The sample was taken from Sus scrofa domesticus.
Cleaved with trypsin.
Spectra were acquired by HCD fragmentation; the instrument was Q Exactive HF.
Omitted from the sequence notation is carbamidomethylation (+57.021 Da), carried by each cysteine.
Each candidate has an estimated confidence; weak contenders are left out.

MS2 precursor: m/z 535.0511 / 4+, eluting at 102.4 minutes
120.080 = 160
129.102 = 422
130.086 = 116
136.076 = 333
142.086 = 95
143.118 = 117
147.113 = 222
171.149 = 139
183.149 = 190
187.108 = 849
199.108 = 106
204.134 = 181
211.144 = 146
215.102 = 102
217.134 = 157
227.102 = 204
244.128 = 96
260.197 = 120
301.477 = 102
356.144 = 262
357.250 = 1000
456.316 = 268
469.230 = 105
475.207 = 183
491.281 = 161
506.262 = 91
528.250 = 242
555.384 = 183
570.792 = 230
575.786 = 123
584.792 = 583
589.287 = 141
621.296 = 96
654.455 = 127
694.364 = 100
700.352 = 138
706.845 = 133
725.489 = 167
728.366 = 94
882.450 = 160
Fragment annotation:
147.113 → y1+
260.197 → y2+
357.250 → y3+
456.316 → y4+
555.384 → y5+
654.455 → y6+
725.489 → y7+
475.207 → b4+
700.352 → b6+
528.250 → b9++
584.792 → b10++
706.845 → b12++
129.102 → y1-H2O+
130.086 → y1-NH3+
575.786 → b10-H2O++
882.450 → b16-NH3++
183.149 → int. LP-CO
199.108 → int. PE-CO
211.144 → int. LP
227.102 → int. PE
356.144 → int. PEE
469.230 → int. PEEL
120.080 → imm F
Putative IDs:
1) GRTCPKPEELPFAVVVPLK [99%]
PTMs: only the fixed ones
Mass error: -0.6 ppm
Share of listed intensity explained: 63%
Backbone bonds with an ion: 11 of 18
Observed mass: 2136.175 Da
Order taken from the database: G1-C4, P5-K6, P7-E9, P11-F12